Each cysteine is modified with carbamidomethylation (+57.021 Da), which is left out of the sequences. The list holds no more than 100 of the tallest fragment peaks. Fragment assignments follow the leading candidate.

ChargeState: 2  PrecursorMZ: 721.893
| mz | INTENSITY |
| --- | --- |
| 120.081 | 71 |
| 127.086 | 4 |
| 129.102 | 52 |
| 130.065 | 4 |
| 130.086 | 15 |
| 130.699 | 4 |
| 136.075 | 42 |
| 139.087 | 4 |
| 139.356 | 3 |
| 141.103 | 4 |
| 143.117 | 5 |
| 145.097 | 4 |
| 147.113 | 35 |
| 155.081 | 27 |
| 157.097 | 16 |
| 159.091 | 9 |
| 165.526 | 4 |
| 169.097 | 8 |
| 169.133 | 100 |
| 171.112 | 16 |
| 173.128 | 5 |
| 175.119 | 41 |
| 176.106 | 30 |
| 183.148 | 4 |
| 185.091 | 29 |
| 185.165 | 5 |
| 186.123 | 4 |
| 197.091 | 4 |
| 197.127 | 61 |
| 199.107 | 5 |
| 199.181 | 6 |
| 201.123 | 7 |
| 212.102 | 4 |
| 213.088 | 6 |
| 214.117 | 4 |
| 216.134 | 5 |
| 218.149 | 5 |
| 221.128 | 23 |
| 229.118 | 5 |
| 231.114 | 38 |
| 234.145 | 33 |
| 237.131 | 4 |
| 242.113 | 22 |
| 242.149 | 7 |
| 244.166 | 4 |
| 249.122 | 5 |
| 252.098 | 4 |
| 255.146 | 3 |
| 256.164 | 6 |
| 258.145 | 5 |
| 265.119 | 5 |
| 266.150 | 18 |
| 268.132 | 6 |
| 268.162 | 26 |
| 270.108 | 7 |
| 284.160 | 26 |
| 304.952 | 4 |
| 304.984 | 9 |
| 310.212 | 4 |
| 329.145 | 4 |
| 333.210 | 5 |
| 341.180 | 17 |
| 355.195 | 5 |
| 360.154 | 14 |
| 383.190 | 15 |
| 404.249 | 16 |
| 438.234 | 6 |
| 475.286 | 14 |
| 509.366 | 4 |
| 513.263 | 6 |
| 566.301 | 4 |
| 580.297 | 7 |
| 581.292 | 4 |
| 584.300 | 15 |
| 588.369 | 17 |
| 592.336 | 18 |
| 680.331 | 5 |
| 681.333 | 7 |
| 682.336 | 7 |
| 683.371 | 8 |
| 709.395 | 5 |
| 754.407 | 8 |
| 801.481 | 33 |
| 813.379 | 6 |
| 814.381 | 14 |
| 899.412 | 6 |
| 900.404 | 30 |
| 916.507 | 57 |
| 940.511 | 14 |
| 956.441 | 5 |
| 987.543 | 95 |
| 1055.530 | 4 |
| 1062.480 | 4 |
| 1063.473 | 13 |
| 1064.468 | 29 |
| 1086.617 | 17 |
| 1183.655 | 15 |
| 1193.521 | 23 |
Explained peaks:
147.113	y1
234.145	y2
333.210	y3
404.249	y4
475.286	y5
588.369	y6
801.481	y9
916.507	y10
987.543	y11
1086.617	y12
1183.655	y13
592.336	y13++
129.102	y1-H2O
130.086	y1-NH3
216.134	y2-H2O
155.081	b2-H2O
242.113	b3-H2O
438.234	b5-H2O
145.097	a2
214.117	internal GGV
242.149	internal AAV
256.164	internal LAA
258.145	internal AVS
266.150	internal SPV-H2O
284.160	internal SPV
329.145	internal N[Deamidated]GGV
355.195	internal SPVA
383.190	internal PVAN[Deamidated]
Top hit: ATSPVAN[Deamidated]GGVLAAVSK [99%]
Molecular formula: C62H107N17O22 | Bonds covered: 11 of 15 | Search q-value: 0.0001 | From protein: Protein KTI12 homolog (Kti12, Q9D1R2) | Organism: Mus musculus | Neutral mass: 1441.771 Da | Order not shown by the fragments: A1-S3, G8-V10

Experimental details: Taxon: Mus musculus. Recorded for this sample: material: male germ cells; fraction: fraction 3. Peptides were produced with trypsin as the protease. Acquisition: HCD on Q Exactive HF.